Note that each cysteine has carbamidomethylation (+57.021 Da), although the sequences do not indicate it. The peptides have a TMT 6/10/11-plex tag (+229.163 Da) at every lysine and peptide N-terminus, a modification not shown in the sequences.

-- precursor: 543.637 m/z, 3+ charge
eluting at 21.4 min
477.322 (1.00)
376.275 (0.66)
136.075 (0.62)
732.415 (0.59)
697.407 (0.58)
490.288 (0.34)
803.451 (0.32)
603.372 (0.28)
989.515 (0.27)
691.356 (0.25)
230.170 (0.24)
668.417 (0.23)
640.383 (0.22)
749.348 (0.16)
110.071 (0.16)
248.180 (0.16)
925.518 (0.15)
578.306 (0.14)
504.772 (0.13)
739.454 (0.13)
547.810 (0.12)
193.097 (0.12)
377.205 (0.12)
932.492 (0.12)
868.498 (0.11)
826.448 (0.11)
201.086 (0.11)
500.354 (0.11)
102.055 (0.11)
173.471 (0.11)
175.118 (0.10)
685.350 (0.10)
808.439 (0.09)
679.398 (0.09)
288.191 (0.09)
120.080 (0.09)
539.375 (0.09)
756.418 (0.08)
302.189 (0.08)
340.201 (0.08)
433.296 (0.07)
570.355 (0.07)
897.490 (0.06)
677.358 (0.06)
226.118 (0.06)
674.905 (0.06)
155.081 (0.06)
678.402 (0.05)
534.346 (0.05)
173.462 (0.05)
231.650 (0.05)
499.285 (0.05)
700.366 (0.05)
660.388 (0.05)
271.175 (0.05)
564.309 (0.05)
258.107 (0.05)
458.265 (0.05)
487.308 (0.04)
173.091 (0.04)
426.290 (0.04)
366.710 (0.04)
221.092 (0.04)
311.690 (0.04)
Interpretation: M[Oxidation]LLEAEGYTK
Assignment confidence: 99%
Modified residues: oxidation on M1 | Calculated monoisotopic mass: 1627.8897 Da | Bonds covered: 9 of 9 | Protein's organism: Chaetomium thermophilum | Neutral mass: 1627.889 Da
Assignments:
- 477.322: y2
- 376.275: y1
- 136.075: immonium Y
- 732.415: b4
- 697.407: y4
- 490.288: b2
- 803.451: b5
- 603.372: b3
- 989.515: b7
- 230.170: whole tag
- 668.417: b4-CH4SO
- 640.383: y3
- 925.518: b7-CH4SO
- 739.454: b5-CH4SO
- 193.097: internal GY-CO
- 377.205: b1
- 932.492: b6
- 868.498: b6-CH4SO
- 826.448: y5
- 201.086: internal EA
- 102.055: immonium E
- 808.439: y5-H2O
- 679.398: y4-H2O
- 539.375: b3-CH4SO
- 340.201: y4-H2O²⁺
- 897.490: y6
- 258.107: internal AEG
- 173.091: internal EA-CO
- 426.290: b2-CH4SO
- 221.092: internal GY
- 311.690: y3-H2O²⁺

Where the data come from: Sample species: Thermochaetoides thermophila. Conditions of this sample: strain: CGMCC 3.17990; material: mycelium; medium: CCM medium; time: 3 days growth; temperature: 30, 50 and 55 °C mixed in one TMT set; fraction: 2. Digestion protease: trypsin. The measurements used Q Exactive Plus as the mass spectrometer and HCD for fragmentation.